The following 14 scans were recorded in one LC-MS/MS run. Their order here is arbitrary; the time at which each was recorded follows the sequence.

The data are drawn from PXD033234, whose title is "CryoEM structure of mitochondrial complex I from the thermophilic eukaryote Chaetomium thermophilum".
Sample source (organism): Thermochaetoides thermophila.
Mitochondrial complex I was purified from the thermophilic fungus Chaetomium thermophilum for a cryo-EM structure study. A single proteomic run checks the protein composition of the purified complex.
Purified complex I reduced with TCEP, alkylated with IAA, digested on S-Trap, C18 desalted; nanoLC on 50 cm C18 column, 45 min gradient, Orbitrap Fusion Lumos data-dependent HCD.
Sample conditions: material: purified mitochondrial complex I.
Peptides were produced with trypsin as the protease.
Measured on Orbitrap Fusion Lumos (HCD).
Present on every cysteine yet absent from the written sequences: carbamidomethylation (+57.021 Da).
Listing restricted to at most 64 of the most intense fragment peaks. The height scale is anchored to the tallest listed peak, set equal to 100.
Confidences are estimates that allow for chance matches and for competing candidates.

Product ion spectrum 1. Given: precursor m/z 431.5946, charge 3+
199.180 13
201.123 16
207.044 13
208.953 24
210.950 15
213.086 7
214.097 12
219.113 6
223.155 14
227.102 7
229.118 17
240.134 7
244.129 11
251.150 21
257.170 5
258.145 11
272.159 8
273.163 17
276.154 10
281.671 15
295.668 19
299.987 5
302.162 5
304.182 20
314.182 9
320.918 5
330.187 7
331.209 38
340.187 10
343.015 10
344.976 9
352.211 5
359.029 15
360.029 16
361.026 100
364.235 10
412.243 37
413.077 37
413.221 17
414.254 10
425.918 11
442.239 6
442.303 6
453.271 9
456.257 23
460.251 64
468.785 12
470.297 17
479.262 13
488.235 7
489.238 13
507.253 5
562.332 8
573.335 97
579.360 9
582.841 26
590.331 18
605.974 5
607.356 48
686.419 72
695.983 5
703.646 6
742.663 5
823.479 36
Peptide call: KDLLHLLEGVR (very strong, 99%)
Interpreted peaks: [(201.123, "int DL-CO"), (223.155, "int LH-CO"), (227.102, "b2-NH3"), (229.118, "int DL"), (244.129, "b2"), (251.150, "int LH"), (295.668, "b5-NH3(2+)"), (304.182, "b5(2+)"), (314.182, "y3-NH3"), (331.209, "y3"), (340.187, "b3-NH3"), (352.211, "b6-NH3(2+)"), (364.235, "int LLH"), (412.243, "y7(2+)"), (425.918, "precursor-NH3(3+)"), (442.239, "y4-H2O"), (442.303, "a4"), (453.271, "b4-NH3"), (460.251, "y4"), (468.785, "y8(2+)"), (470.297, "b4"), (479.262, "int DLLH"), (573.335, "y5"), (579.360, "a5"), (582.841, "y10(2+)"), (590.331, "b5-NH3"), (607.356, "b5"), (686.419, "y6"), (823.479, "y7")]
Elution time: 41.3 minutes

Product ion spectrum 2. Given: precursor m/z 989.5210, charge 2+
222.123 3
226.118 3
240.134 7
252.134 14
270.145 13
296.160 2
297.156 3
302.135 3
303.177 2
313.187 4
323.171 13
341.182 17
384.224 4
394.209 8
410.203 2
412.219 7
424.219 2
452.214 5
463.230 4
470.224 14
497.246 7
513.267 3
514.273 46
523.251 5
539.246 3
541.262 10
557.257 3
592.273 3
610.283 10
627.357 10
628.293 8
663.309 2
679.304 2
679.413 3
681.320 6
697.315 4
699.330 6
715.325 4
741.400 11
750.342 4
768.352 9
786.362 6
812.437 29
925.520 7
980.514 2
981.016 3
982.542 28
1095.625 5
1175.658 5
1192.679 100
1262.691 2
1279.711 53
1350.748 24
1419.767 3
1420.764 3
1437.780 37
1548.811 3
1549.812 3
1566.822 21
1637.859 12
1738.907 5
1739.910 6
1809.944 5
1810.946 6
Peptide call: APATAESASPIGIANLPNQR (very strong, 99%)
Interpreted peaks: [(222.123, "b3-H2O"), (240.134, "b3"), (252.134, "int PAT-H2O"), (270.145, "int PAT"), (302.135, "int TAE"), (303.177, "y2"), (313.187, "a4"), (323.171, "b4-H2O"), (341.182, "b4"), (384.224, "a5"), (394.209, "b5-H2O"), (412.219, "b5"), (470.224, "int PATAE"), (497.246, "y4-NH3"), (513.267, "a6"), (514.273, "y4"), (523.251, "b6-H2O"), (541.262, "b6"), (557.257, "int PATAES"), (610.283, "b7-H2O"), (627.357, "y5"), (628.293, "b7"), (681.320, "b8-H2O"), (699.330, "b8"), (741.400, "y6"), (768.352, "b9-H2O"), (786.362, "b9"), (812.437, "y7"), (925.520, "y8"), (980.514, "precursor-H2O(2+)"), (981.016, "precursor-NH3(2+)"), (982.542, "y9"), (1095.625, "y10"), (1175.658, "y11-NH3"), (1192.679, "y11"), (1262.691, "y12-NH3"), (1279.711, "y12"), (1350.748, "y13"), (1419.767, "y14-H2O"), (1420.764, "y14-NH3"), (1437.780, "y14"), (1548.811, "y15-H2O"), (1549.812, "y15-H2O 13C"), (1566.822, "y15"), (1637.859, "y16"), (1738.907, "y17"), (1739.910, "y17 13C"), (1809.944, "y18"), (1810.946, "y18 13C")]
Elution time: 38.0 minutes

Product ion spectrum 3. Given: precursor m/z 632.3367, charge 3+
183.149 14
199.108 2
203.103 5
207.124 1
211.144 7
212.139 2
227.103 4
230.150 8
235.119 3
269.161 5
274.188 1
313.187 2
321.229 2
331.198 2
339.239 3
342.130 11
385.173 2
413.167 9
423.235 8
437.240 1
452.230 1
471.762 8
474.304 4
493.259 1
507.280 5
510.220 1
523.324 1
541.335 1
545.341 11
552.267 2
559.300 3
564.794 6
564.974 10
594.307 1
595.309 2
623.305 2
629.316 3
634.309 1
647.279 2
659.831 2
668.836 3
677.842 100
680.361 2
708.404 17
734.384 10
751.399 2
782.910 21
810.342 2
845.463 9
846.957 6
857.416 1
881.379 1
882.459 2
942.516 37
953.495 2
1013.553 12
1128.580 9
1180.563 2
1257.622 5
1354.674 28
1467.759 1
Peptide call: TTKPLPEDAPHYASIVR (very strong, 99%)
Interpreted peaks: [(183.149, "int PL-CO"), (199.108, "int PE-CO"), (203.103, "b2"), (207.124, "int PH-CO"), (211.144, "int PL"), (212.139, "int TK-H2O"), (227.103, "int PE"), (230.150, "int TK"), (235.119, "int PH"), (274.188, "y2"), (313.187, "b3-H2O"), (331.198, "b3"), (339.239, "int KPL"), (342.130, "int PED"), (413.167, "int PEDA"), (423.235, "y7(2+)"), (437.240, "int PLPE"), (471.762, "y8(2+)"), (474.304, "y4"), (507.280, "y9(2+)"), (510.220, "int PEDAP"), (523.324, "b5-H2O"), (541.335, "b5"), (545.341, "y5"), (552.267, "int PLPED"), (564.794, "y10(2+)"), (564.974, "y15(3+)"), (594.307, "b11(2+)"), (623.305, "int PLPEDA"), (629.316, "y11(2+)"), (647.279, "int PEDAPH"), (668.836, "y12-H2O(2+)"), (677.842, "y12(2+)"), (708.404, "y6"), (734.384, "y13(2+)"), (782.910, "y14(2+)"), (845.463, "y7"), (846.957, "y15(2+)"), (882.459, "b8"), (942.516, "y8"), (953.495, "b9"), (1013.553, "y9"), (1128.580, "y10"), (1257.622, "y11"), (1354.674, "y12"), (1467.759, "y13")]
Elution time: 30.7 minutes

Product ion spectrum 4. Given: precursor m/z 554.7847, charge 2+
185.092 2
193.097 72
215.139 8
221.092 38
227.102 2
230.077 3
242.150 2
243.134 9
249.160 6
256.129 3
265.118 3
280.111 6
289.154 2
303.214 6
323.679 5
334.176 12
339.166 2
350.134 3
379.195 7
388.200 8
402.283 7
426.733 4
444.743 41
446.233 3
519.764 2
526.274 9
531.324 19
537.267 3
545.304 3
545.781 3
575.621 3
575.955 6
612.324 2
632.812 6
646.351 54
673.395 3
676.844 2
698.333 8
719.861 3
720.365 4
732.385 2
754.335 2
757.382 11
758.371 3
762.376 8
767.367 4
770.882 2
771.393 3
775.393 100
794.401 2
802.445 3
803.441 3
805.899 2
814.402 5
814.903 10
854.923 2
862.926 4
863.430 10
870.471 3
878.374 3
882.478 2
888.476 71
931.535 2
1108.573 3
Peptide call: GYLEDEVKR (very strong, 99%)
Interpreted peaks: [(193.097, "a2"), (215.139, "int LE-CO"), (221.092, "b2"), (243.134, "int LE"), (303.214, "y2"), (323.679, "y5(2+)"), (334.176, "b3"), (379.195, "y6-H2O(2+)"), (388.200, "y6(2+)"), (402.283, "y3"), (444.743, "y7(2+)"), (526.274, "y8(2+)"), (531.324, "y4"), (545.781, "precursor-H2O(2+)"), (646.351, "y5"), (757.382, "y6-H2O"), (758.371, "y6-NH3"), (775.393, "y6"), (870.471, "y7-H2O"), (888.476, "y7")]
Elution time: 26.3 minutes

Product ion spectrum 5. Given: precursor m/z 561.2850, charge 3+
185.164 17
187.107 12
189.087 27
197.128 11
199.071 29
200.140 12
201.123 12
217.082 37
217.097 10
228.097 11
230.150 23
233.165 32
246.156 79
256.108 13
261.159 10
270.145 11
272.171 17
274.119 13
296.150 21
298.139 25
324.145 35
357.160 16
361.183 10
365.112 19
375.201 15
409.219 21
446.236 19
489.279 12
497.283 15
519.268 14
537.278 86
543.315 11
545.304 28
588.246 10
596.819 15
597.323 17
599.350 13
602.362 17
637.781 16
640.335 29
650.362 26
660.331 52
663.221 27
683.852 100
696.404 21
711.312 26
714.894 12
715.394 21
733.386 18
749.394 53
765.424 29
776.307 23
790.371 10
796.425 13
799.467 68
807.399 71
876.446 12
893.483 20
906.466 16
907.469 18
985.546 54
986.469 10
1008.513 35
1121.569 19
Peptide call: DTVSSALDQYIKDAR (very strong, 99%)
Interpreted peaks: [(189.087, "a2"), (199.071, "b2-H2O"), (217.082, "b2"), (246.156, "y2"), (298.139, "b3-H2O"), (361.183, "y3"), (489.279, "y4"), (596.819, "y10(2+)"), (597.323, "y10(2+) 13C"), (602.362, "y5"), (640.335, "y11(2+)"), (683.852, "y12(2+)"), (733.386, "y13(2+)"), (765.424, "y6"), (893.483, "y7"), (1008.513, "y8")]
Elution time: 40.9 minutes

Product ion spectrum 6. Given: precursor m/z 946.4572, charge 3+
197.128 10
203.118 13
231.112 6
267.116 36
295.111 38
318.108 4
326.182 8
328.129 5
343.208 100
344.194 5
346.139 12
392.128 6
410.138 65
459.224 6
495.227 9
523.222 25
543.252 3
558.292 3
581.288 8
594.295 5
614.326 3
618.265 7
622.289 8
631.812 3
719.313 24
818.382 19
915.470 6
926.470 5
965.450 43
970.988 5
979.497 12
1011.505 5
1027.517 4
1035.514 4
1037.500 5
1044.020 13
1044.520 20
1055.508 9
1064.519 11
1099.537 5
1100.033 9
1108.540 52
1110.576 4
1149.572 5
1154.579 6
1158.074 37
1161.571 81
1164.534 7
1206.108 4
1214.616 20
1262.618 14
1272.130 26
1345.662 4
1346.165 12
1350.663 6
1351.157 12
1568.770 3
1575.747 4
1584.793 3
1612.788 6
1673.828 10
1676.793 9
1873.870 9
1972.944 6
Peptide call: M[Oxidation]FDLVEEQRPNSLTPVFVTCDPAR (very strong, 99%)
Interpreted peaks: [(197.128, "int PV"), (231.112, "b2-CH4SO"), (267.116, "a2"), (295.111, "b2"), (326.182, "y3-NH3"), (343.208, "y3"), (344.194, "int PVF"), (346.139, "b3-CH4SO"), (392.128, "b3-H2O"), (410.138, "b3"), (459.224, "b4-CH4SO"), (495.227, "a4"), (523.222, "b4"), (543.252, "int EEQR"), (558.292, "b5-CH4SO"), (581.288, "y10(2+)"), (594.295, "a5"), (618.265, "y5"), (622.289, "b5"), (631.812, "y11(2+)"), (719.313, "y6"), (818.382, "y7"), (915.470, "y16(2+)"), (965.450, "y8"), (970.988, "y17-NH3(2+)"), (979.497, "y17(2+)"), (1035.514, "y18-NH3(2+)"), (1044.020, "y18(2+)"), (1044.520, "y18(2+) 13C"), (1064.519, "y9"), (1099.537, "y19-H2O(2+)"), (1100.033, "y19-NH3(2+)"), (1108.540, "y19(2+)"), (1149.572, "y20-NH3(2+)"), (1158.074, "y20(2+)"), (1161.571, "y10"), (1164.534, "b9"), (1206.108, "y21-NH3(2+)"), (1214.616, "y21(2+)"), (1262.618, "y11"), (1272.130, "y22(2+)"), (1345.662, "y23(2+)"), (1346.165, "y23(2+) 13C"), (1575.747, "b13"), (1612.788, "b14-CH4SO"), (1673.828, "y15"), (1676.793, "b14")]
Elution time: 43.6 minutes

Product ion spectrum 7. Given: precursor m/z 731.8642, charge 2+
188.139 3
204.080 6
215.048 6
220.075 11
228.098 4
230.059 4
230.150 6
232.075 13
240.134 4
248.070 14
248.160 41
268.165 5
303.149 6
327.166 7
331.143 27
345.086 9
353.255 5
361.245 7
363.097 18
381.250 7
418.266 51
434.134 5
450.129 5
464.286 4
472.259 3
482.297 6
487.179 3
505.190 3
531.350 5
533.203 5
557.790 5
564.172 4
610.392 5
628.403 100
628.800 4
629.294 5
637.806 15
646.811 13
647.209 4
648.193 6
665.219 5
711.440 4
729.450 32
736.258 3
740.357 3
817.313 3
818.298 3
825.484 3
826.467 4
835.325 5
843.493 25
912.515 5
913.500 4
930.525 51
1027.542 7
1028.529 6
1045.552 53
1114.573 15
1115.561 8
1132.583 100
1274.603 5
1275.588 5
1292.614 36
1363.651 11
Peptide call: VACSDSNTPIGLTK (very strong, 99%)
Interpreted peaks: [(204.080, "int AC-CO"), (220.075, "int CS-CO"), (230.059, "int CS-H2O"), (230.150, "y2-H2O"), (232.075, "int AC"), (248.070, "int CS"), (248.160, "y2"), (268.165, "int PIG"), (303.149, "a3"), (331.143, "b3"), (345.086, "int CSD-H2O"), (361.245, "y3"), (363.097, "int CSD"), (381.250, "int PIGL"), (418.266, "y4"), (434.134, "int ACSD"), (450.129, "int CSDS"), (482.297, "int PIGLT"), (531.350, "y5"), (533.203, "b5"), (557.790, "y11-H2O(2+)"), (610.392, "y6-H2O"), (628.403, "y6"), (637.806, "y12-H2O(2+)"), (646.811, "y12(2+)"), (711.440, "y7-H2O"), (729.450, "y7"), (817.313, "b8-H2O"), (818.298, "b8-NH3"), (825.484, "y8-H2O"), (826.467, "y8-NH3"), (835.325, "b8"), (843.493, "y8"), (912.515, "y9-H2O"), (913.500, "y9-NH3"), (930.525, "y9"), (1027.542, "y10-H2O"), (1028.529, "y10-NH3"), (1045.552, "y10"), (1114.573, "y11-H2O"), (1115.561, "y11-NH3"), (1132.583, "y11"), (1274.603, "y12-H2O"), (1275.588, "y12-NH3"), (1292.614, "y12"), (1363.651, "y13")]
Elution time: 30.5 minutes

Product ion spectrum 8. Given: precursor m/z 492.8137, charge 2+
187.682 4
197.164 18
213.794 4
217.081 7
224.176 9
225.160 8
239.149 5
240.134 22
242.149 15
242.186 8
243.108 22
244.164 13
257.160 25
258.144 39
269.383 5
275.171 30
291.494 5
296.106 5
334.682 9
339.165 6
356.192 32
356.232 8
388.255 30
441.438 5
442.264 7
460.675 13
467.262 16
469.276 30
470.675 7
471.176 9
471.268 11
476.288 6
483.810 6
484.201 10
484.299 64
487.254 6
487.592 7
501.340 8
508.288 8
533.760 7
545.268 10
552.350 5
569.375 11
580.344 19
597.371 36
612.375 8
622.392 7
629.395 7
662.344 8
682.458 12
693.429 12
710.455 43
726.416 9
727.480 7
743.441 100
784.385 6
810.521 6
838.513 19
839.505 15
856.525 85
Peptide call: KLNQILQK (very strong, 99%)
Interpreted peaks: [(224.176, "b2-H2O"), (225.160, "b2-NH3"), (242.149, "int QI"), (242.186, "b2"), (243.108, "int NQ"), (257.160, "y2-H2O"), (258.144, "y2-NH3"), (275.171, "y2"), (356.192, "int LNQ"), (356.232, "b3"), (388.255, "y3"), (467.262, "b4-NH3"), (469.276, "int LNQI"), (483.810, "precursor-H2O(2+)"), (484.299, "precursor-NH3(2+)"), (501.340, "y4"), (569.375, "a5"), (580.344, "b5-NH3"), (597.371, "b5"), (612.375, "y5-NH3"), (629.395, "y5"), (682.458, "a6"), (693.429, "b6-NH3"), (710.455, "b6"), (726.416, "y6-NH3"), (743.441, "y6"), (810.521, "a7"), (838.513, "b7"), (839.505, "y7-NH3"), (856.525, "y7")]
Elution time: 25.2 minutes

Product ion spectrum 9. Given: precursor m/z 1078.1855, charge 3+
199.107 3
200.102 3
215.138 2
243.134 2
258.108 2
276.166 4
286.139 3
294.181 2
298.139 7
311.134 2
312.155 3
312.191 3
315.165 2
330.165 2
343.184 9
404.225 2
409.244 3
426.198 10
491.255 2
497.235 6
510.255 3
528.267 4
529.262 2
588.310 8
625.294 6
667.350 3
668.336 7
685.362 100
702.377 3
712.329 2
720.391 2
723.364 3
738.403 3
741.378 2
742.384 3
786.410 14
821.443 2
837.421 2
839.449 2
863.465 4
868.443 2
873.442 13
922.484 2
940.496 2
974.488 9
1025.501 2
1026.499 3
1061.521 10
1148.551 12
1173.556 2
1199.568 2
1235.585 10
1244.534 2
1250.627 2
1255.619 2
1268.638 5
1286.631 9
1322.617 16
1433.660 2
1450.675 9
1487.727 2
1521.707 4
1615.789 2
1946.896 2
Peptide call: EISPTPLTTSTSAPAEQAQSSSSTSTPPSQTR (very strong, 99%)
Interpreted peaks: [(199.107, "int PT"), (200.102, "int QA"), (215.138, "a2"), (243.134, "b2"), (258.108, "int EQ"), (276.166, "y2"), (286.139, "int SPT"), (294.181, "int TPL-H2O"), (298.139, "int PAE"), (312.155, "b3-H2O"), (312.191, "int TPL"), (330.165, "b3"), (343.184, "y6(2+)"), (404.225, "y3"), (409.244, "int PTPL"), (426.198, "int PAEQ"), (491.255, "y4"), (497.235, "int PAEQA"), (510.255, "b5-H2O"), (528.267, "b5"), (588.310, "y5"), (625.294, "int PAEQAQ"), (667.350, "y6-H2O"), (668.336, "y6-NH3"), (685.362, "y6"), (720.391, "b7-H2O"), (738.403, "b7"), (786.410, "y7"), (821.443, "b8-H2O"), (839.449, "b8"), (873.442, "y8"), (922.484, "b9-H2O"), (940.496, "b9"), (974.488, "y9"), (1061.521, "y10"), (1148.551, "y11"), (1235.585, "y12"), (1268.638, "b13-H2O"), (1322.617, "y13"), (1433.660, "y14-NH3"), (1450.675, "y14"), (1521.707, "y15"), (1946.896, "y19")]
Elution time: 33.4 minutes

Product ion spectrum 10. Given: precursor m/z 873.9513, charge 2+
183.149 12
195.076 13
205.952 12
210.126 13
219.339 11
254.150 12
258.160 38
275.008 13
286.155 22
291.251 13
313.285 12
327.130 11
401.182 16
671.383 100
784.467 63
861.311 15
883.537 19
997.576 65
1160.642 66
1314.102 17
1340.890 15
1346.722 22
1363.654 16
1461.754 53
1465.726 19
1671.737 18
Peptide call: WVDWYNVLPASLQR (very strong, 99%)
Interpreted peaks: [(258.160, "a2"), (286.155, "b2"), (401.182, "b3"), (671.383, "y6"), (784.467, "y7"), (883.537, "y8"), (997.576, "y9"), (1160.642, "y10"), (1346.722, "y11"), (1461.754, "y12")]
Elution time: 51.0 minutes

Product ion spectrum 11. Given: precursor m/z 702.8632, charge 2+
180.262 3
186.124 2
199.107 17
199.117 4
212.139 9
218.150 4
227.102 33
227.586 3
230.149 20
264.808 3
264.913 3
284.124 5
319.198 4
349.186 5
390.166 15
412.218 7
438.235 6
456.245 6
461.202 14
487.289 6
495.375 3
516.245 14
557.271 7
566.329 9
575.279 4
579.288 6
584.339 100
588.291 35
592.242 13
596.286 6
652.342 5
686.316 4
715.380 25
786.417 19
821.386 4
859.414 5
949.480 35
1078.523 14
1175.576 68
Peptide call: TKPEYAMPPATAK (very strong, 99%)
Interpreted peaks: [(199.107, "int PE-CO"), (212.139, "b2-H2O"), (218.150, "y2"), (227.102, "int PE"), (230.149, "b2"), (319.198, "y3"), (349.186, "y7-H2O(2+)"), (390.166, "int PEY"), (438.235, "b4-H2O"), (456.245, "b4"), (461.202, "int PEYA"), (487.289, "y5"), (566.329, "y6-H2O"), (579.288, "y11-H2O(2+)"), (584.339, "y6"), (588.291, "y11(2+)"), (592.242, "int PEYAM"), (652.342, "y12(2+)"), (715.380, "y7"), (786.417, "y8"), (821.386, "b7"), (949.480, "y9"), (1078.523, "y10"), (1175.576, "y11")]
Elution time: 26.0 minutes

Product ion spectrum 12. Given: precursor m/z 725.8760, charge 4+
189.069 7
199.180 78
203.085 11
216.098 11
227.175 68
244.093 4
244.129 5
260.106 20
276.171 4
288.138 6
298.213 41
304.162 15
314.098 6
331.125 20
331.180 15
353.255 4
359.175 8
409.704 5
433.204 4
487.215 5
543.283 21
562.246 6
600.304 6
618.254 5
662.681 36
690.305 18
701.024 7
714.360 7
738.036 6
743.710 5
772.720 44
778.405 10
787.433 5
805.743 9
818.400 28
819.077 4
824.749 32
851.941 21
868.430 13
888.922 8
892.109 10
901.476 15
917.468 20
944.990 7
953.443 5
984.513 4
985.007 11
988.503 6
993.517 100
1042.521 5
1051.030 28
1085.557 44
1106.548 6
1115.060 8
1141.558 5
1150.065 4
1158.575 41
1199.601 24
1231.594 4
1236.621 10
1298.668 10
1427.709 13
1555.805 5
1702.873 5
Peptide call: LLAMGVSQDPSVFKEVNPAVKQEEER (very strong, 99%)
Interpreted peaks: [(189.069, "int MG"), (199.180, "a2"), (203.085, "int AM"), (216.098, "int SQ"), (227.175, "b2"), (244.093, "int QD"), (244.129, "int GVS"), (260.106, "int AMG"), (276.171, "int FK"), (288.138, "int MGV"), (298.213, "b3"), (304.162, "y2"), (331.125, "int SQD"), (359.175, "int AMGV"), (409.704, "y6(2+)"), (433.204, "y3"), (543.283, "y9(2+)"), (562.246, "y4"), (600.304, "y10(2+)"), (662.681, "y17(3+)"), (690.305, "y5"), (701.024, "y18(3+)"), (714.360, "y12(2+)"), (743.710, "y19(3+)"), (772.720, "y20(3+)"), (778.405, "y13(2+)"), (805.743, "y21(3+)"), (818.400, "y6"), (824.749, "y22(3+)"), (851.941, "y14(2+)"), (868.430, "y23(3+)"), (892.109, "y24(3+)"), (901.476, "y15(2+)"), (917.468, "y7"), (944.990, "y16(2+)"), (984.513, "y17-H2O(2+)"), (985.007, "y17-NH3(2+)"), (988.503, "y8"), (993.517, "y17(2+)"), (1042.521, "y18-NH3(2+)"), (1051.030, "y18(2+)"), (1085.557, "y9"), (1106.548, "y19-NH3(2+)"), (1115.060, "y19(2+)"), (1150.065, "y20-NH3(2+)"), (1158.575, "y20(2+)"), (1199.601, "y10"), (1236.621, "y22(2+)"), (1298.668, "y11"), (1427.709, "y12"), (1555.805, "y13"), (1702.873, "y14")]
Elution time: 38.7 minutes

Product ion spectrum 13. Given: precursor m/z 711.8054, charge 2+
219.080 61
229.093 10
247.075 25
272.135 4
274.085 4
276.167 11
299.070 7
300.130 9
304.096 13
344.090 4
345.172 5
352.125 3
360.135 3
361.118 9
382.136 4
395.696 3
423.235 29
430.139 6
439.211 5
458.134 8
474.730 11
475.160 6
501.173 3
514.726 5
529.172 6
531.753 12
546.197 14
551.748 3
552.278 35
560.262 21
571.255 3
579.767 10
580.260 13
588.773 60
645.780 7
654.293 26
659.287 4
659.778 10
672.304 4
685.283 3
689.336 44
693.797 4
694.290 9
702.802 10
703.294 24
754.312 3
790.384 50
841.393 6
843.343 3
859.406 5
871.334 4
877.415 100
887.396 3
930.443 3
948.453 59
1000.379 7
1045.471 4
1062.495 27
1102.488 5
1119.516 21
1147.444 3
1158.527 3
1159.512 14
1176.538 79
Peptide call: DMGGNASTHEFTR (very strong, 99%)
Interpreted peaks: [(219.080, "a2"), (229.093, "int GGN"), (247.075, "b2"), (276.167, "y2"), (300.130, "int GGNA"), (304.096, "b3"), (360.135, "int MGGN"), (361.118, "b4"), (395.696, "y6(2+)"), (423.235, "y3"), (439.211, "y7(2+)"), (458.134, "b5-NH3"), (474.730, "y8(2+)"), (475.160, "b5"), (529.172, "b6-NH3"), (531.753, "y9(2+)"), (546.197, "b6"), (551.748, "y10-NH3(2+)"), (552.278, "y4"), (560.262, "y10(2+)"), (579.767, "y11-H2O(2+)"), (580.260, "y11-NH3(2+)"), (588.773, "y11(2+)"), (645.780, "y12-NH3(2+)"), (654.293, "y12(2+)"), (672.304, "y5-NH3"), (689.336, "y5"), (702.802, "precursor-H2O(2+)"), (703.294, "precursor-NH3(2+)"), (790.384, "y6"), (843.343, "a9"), (859.406, "y7-H2O"), (871.334, "b9"), (877.415, "y7"), (930.443, "y8-H2O"), (948.453, "y8"), (1000.379, "b10"), (1045.471, "y9-NH3"), (1062.495, "y9"), (1102.488, "y10-NH3"), (1119.516, "y10"), (1147.444, "b11"), (1158.527, "y11-H2O"), (1159.512, "y11-NH3"), (1176.538, "y11")]
Elution time: 25.1 minutes

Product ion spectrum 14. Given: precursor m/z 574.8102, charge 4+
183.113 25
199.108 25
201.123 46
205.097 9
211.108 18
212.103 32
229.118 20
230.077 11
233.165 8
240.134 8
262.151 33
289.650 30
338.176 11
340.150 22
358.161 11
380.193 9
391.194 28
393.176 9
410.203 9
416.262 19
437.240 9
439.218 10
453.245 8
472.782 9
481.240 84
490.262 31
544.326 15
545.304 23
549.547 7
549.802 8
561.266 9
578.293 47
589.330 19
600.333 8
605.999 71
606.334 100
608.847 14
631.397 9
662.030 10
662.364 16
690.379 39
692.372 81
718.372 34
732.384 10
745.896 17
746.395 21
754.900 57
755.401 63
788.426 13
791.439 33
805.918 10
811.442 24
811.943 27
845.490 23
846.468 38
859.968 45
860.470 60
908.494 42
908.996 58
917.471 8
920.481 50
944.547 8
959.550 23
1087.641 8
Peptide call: TPNPAPPLEYEKIKEVVESR (very strong, 98%)
Interpreted peaks: [(199.108, "b2"), (201.123, "int EV-CO"), (211.108, "int EV-H2O"), (212.103, "int PN"), (229.118, "int EV"), (262.151, "y2"), (380.193, "int PNPA"), (391.194, "y3"), (393.176, "b4-NH3"), (410.203, "b4"), (437.240, "int PPLE"), (453.245, "a5"), (481.240, "b5"), (490.262, "y4"), (544.326, "y9(2+)"), (549.547, "y19(4+)"), (549.802, "y19(4+) 13C"), (561.266, "b6-NH3"), (578.293, "b6"), (589.330, "y5"), (600.333, "y10-NH3(2+)"), (605.999, "y15(3+)"), (606.334, "y15(3+) 13C"), (608.847, "y10(2+)"), (662.030, "y17(3+)"), (662.364, "y17(3+) 13C"), (690.379, "y11(2+)"), (718.372, "y6"), (745.896, "y12-H2O(2+)"), (746.395, "y12-H2O(2+) 13C"), (754.900, "y12(2+)"), (755.401, "y12(2+) 13C"), (788.426, "b8"), (811.442, "y13(2+)"), (811.943, "y13(2+) 13C"), (846.468, "y7"), (859.968, "y14(2+)"), (860.470, "y14(2+) 13C"), (908.494, "y15(2+)"), (908.996, "y15(2+) 13C"), (917.471, "b9"), (959.550, "y8"), (1087.641, "y9")]
Elution time: 38.2 minutes